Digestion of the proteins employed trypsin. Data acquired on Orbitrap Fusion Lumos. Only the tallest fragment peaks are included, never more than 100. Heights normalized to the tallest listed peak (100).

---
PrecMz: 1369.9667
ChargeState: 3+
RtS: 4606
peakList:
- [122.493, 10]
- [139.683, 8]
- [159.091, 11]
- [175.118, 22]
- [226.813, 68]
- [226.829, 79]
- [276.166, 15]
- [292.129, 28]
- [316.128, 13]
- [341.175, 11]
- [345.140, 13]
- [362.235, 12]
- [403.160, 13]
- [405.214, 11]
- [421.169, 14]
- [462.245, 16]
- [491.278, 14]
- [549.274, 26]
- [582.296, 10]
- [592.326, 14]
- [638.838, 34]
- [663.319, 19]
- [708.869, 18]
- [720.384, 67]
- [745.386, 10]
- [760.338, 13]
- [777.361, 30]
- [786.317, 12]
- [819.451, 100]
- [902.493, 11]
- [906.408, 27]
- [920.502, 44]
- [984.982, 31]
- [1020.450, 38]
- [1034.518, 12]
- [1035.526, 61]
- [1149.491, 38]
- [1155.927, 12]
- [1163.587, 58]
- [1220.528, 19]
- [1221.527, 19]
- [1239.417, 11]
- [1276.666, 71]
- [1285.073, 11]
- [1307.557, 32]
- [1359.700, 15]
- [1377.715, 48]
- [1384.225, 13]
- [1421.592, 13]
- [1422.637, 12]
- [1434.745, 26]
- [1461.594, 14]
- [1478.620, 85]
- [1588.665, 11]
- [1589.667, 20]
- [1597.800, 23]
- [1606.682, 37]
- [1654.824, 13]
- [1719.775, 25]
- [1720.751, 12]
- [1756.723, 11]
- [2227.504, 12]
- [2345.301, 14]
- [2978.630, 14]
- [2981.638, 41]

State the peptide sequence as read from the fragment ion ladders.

Precursor at m/z 1369.9667 and 3+, hence neutral mass 4106.878 Da.

y-ion series, C-terminus onward, starting at 19.018 (water plus a proton):
y1 175.118: +156.100 = R
y2 276.166: +101.048 = T
y3 462.245: +186.079 = W
y4 549.274: +87.029 = S
y5 663.319: +114.045 = N
y6 777.361: +114.042 = N
y7 906.408: +129.047 = E
y8 1020.450: +114.042 = N
y9 1149.491: +129.041 = E
y10 1220.528: +71.037 = A
y11 1307.557: +87.029 = S
y12 1421.592: +114.035 = N
y13 1478.620: +57.028 = G
y14 1606.682: +128.062 = Q
y15 1719.775: +113.093 = L/I
Remaining mass between the last y ion and MH+: 2388.11 = a stretch of undetermined residues

Here is the b series, read from the N-terminus and starting from a proton (1.007):
b1 362.235: +361.228 = G with the terminal +304.21
b2 491.278: +129.043 = E
b3 592.326: +101.048 = T
b4 720.384: +128.058 = Q
b5 819.451: +99.067 = V
b6 920.502: +101.051 = T
b7 1035.526: +115.024 = D
b8 1163.587: +128.061 = Q
b9 1276.666: +113.079 = L/I
b10 1377.715: +101.049 = T
b11 1434.745: +57.030 = G
b12 1597.800: +163.055 = Y
b13 1654.824: +57.024 = G

From b 1654.824, y 1719.775 and the neutral mass: 734.29 = a stretch of undetermined residues

Combined: (tmtpro)-GETQVTDQLTGYG(734.29 Da)LQGNSAENENNSWTR. These steps give only the mass of each gap. Leu and Ile weigh the same, so both are written L.

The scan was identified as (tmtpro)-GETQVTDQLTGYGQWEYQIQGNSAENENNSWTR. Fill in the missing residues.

QWEYQ accounts for the 734.29 gap (calc. 734.302).
The whole peptide comes to 4106.880 Da, against 4106.878 measured.

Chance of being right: 99%
Labelled peaks:
- 159.091: imm(W)
- 175.118: y1
- 276.166: y2
- 292.129: int. YQ
- 316.128: int. WE
- 345.140: int. TDQ
- 362.235: b1
- 403.160: int. EYQ-H2O
- 405.214: int. YQI
- 421.169: int. EYQ
- 462.245: y3
- 491.278: b2
- 549.274: y4
- 592.326: b3
- 663.319: y5
- 720.384: b4
- 760.338: y6-NH3
- 777.361: y6
- 819.451: b5
- 902.493: b6-H2O
- 906.408: y7
- 920.502: b6
- 1020.450: y8
- 1035.526: b7
- 1149.491: y9
- 1163.587: b8
- 1220.528: y10
- 1221.527: y10 M+1
- 1276.666: b9
- 1307.557: y11
- 1359.700: b10-H2O
- 1377.715: b10
- 1421.592: y12
- 1434.745: b11
- 1461.594: y13-NH3
- 1478.620: y13
- 1588.665: y14-H2O
- 1589.667: y14-NH3
- 1597.800: b12
- 1606.682: y14
- 1654.824: b13
- 1719.775: y15